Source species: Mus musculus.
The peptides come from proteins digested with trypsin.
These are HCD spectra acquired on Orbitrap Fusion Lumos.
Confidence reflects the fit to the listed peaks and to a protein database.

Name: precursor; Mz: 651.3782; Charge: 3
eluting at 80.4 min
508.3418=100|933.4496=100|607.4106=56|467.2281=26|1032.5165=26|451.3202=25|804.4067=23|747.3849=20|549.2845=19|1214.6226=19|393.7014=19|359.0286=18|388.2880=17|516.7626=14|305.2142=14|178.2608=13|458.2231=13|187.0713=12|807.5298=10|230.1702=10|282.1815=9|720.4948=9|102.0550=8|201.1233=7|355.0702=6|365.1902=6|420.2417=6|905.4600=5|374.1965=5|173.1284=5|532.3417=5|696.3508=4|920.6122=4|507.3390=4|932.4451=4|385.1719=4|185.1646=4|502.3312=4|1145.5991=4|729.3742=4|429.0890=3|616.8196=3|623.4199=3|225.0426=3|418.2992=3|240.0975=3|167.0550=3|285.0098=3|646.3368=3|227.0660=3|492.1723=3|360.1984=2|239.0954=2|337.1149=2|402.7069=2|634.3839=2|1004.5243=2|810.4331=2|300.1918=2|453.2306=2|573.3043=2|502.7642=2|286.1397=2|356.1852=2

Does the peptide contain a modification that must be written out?
Yes (a TMTpro tag on the N-terminus and a TMTpro tag on K13).

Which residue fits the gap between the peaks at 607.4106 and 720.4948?
Observed difference: 113.0842. Matching residue: leucine or isoleucine (L/I). Residue mass: 113.0841.

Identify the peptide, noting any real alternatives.
[TMTpro]-DEPTGEVLSLVGK[TMTpro]
Posterior probability: 0.99

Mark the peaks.
102.0550 E immonium, 173.1284 int LS-CO, 187.0713 int GE, 201.1233 int LS, 282.1815 int VLS-H2O, 286.1397 int GEV, 300.1918 int VLS, 305.2142 intact tag, 385.1719 int EPTG, 420.2417 b1, 451.3202 y1, 508.3418 y2, 549.2845 b2, 607.4106 y3, 646.3368 b3, 720.4948 y4, 729.3742 b4-H2O, 747.3849 b4, 804.4067 b5, 807.5298 y5, 905.4600 a6, 920.6122 y6, 933.4496 b6, 1004.5243 a7, 1032.5165 b7, 1145.5991 b8, 1214.6226 b9-H2O

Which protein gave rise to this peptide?
U5 small nuclear ribonucleoprotein 200 kDa helicase (Snrnp200, Q6P4T2), residues 34 to 46.

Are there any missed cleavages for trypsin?
There are none.